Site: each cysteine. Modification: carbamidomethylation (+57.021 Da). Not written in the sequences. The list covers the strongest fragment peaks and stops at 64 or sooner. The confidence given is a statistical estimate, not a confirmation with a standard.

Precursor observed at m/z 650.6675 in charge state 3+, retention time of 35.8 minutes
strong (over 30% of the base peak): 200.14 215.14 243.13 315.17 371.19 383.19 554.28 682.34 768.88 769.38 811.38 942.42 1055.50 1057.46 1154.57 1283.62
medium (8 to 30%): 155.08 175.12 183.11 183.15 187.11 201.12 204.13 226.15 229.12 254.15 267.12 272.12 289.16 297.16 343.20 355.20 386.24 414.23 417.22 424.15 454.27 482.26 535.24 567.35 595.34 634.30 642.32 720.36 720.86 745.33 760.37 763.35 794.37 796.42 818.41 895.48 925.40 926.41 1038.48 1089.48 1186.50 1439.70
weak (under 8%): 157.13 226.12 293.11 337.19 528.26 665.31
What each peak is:
y1 +R: 175.12
y2 +N: 289.16
y3 +Q: 417.22
y4 +H: 554.28
y5 +Q: 682.34
y6 +E: 811.38
y7 +M: 942.42
y8 +L: 1055.50
y8 2+: 528.26
y9 +V: 1154.57
y10 +E: 1283.62
y10 2+: 642.32
y12 +GV: 1439.70
y12 2+: 720.36
y13 2+ +P: 768.88
y14 2+ +V: 818.41
b2 +AK: 200.14
b3 +D: 315.17
b4 +V: 414.23
b8: 796.42
b9 +V: 895.48
y5-NH3: 665.31
y7-NH3: 925.40
y8-NH3: 1038.48
y13-NH3 2+: 760.37
b2-NH3: 183.11
b3-H2O: 297.16
a4: 386.24
PG internal: 155.08
VE-CO internal: 201.12
VE internal: 229.12
VPG internal: 254.15
KDV internal: 343.20
PGVE internal: 383.19
PGVEV internal: 482.26
PGVEVL internal: 595.34
y12 2+ isotope: 720.86
y13 2+ isotope: 769.38
Putative peptide: AKDVPGVEVLMEQHQNR (0.99)
Modifications: none
Monoisotopic mass: 1948.9789 Da
Intensity explained: 70%
Backbone bonds with an ion: 14 of 16
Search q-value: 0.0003
Neutral mass: 1948.981 Da
Stretches of unproven order: A1-K2, G6-V7

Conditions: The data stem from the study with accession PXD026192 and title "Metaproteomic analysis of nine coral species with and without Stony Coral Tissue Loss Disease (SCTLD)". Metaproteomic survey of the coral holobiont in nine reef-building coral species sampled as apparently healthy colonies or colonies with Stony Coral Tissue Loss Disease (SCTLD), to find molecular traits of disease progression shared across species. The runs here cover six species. Protein digestion was performed with trypsin. The data come from Orbitrap Fusion Lumos.